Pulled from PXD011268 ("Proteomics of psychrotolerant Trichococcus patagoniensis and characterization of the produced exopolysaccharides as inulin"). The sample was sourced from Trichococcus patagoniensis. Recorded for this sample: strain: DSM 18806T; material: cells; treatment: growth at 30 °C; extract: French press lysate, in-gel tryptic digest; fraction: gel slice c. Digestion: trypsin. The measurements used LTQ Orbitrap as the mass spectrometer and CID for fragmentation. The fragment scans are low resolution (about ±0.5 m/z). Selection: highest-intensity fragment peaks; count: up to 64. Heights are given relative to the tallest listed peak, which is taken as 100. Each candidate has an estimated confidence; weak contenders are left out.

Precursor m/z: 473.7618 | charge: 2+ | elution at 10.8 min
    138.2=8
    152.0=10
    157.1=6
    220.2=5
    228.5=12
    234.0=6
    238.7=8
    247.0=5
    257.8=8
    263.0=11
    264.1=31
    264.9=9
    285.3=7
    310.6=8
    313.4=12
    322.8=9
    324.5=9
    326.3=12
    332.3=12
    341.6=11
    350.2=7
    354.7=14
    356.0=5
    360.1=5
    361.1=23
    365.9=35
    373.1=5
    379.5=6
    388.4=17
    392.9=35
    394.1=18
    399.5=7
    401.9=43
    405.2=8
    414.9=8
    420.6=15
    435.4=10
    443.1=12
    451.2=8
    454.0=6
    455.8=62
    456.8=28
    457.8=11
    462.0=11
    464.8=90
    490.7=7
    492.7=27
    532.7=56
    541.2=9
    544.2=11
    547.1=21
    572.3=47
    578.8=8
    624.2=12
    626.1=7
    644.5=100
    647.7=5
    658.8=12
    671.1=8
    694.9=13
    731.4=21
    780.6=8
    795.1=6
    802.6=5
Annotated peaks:
644.5 → y5
322.8 → y5++
731.4 → y6 +S
802.6 → y7 +A
401.9 → y7++
157.1 → y1-H2O
464.8 → precursor-H2O++
Leading candidate: GSASPIMKR
Conf.: 95%
Not ruled out: none found
Mods: none; Formula: C39H71N13O12S; Precursor error: +2.6 ppm; Bonds covered: 3 of 8; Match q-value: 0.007; Source protein: Large ribosomal subunit protein uL22 (rplV, A0A2T5IP96); Position in protein: 96-104; Order not shown by the fragments: G1-S2, P5-R9